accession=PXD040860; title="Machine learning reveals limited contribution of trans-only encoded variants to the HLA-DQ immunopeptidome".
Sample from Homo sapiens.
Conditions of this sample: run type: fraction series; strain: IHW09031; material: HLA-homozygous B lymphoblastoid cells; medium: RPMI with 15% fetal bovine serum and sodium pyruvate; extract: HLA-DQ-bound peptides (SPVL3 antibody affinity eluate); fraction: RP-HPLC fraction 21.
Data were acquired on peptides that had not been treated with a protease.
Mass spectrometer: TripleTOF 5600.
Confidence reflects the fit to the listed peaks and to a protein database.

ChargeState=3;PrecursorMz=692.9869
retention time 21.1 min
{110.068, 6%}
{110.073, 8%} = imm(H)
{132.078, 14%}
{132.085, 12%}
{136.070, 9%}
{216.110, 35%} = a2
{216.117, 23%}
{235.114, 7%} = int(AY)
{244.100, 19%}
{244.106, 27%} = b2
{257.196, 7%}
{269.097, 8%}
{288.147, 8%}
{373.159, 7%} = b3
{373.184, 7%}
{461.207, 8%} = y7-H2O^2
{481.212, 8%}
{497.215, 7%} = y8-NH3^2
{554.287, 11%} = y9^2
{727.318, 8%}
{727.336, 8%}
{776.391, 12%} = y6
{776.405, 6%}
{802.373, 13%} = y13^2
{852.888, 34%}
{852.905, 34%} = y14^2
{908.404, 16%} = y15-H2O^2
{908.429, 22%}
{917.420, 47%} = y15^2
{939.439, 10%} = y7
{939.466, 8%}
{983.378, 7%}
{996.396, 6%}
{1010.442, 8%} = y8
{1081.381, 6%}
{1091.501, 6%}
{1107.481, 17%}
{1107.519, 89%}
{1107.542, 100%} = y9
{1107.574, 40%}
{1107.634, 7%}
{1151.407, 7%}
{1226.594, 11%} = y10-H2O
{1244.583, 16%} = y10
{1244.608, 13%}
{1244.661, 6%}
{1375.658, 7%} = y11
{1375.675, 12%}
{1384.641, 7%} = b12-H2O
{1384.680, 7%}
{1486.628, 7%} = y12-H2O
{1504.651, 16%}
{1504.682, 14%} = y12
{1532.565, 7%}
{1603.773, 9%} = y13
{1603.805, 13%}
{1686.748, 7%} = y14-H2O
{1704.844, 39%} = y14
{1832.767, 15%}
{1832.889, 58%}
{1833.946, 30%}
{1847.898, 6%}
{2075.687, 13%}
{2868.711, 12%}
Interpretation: GWETVEMHPAYTEEELR 99%
Mass error: +6.3 ppm
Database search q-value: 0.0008
Protein's organism: Homo sapiens
Measured neutral mass: 2075.939 Da